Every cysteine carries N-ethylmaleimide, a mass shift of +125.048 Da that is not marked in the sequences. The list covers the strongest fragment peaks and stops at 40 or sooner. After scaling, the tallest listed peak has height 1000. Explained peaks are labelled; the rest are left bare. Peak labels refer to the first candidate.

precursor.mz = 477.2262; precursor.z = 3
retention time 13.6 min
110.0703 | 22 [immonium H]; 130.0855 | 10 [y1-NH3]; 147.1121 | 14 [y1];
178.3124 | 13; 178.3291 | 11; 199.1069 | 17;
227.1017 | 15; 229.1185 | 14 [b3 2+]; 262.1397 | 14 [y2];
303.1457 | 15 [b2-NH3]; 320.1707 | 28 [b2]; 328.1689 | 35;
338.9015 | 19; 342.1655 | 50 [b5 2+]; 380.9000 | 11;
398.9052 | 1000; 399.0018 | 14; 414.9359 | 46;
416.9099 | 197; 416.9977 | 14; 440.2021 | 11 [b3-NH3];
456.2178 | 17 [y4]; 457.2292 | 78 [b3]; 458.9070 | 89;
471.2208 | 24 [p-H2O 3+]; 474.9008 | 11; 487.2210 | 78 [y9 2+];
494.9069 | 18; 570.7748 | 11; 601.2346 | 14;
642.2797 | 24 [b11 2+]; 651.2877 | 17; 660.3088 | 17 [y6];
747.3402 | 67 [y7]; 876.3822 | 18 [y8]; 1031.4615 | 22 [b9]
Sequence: YRHPESGFGHDK [99%]
PTMs: none
Monoisotopic mass: 1428.6535 Da
Error: +2.3 ppm
Measured neutral mass: 1428.657 Da

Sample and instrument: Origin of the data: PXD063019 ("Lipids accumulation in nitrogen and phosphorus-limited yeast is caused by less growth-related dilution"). Organisms in this study: Yarrowia lipolytica and Rhodotorula toruloides. Recorded for this sample: strain: IFO0880; material: cells; method: label-free data-dependent acquisition, Orbitrap Fusion Lumos. Enzyme used for proteolysis: trypsin. The spectra were recorded with HCD fragmentation.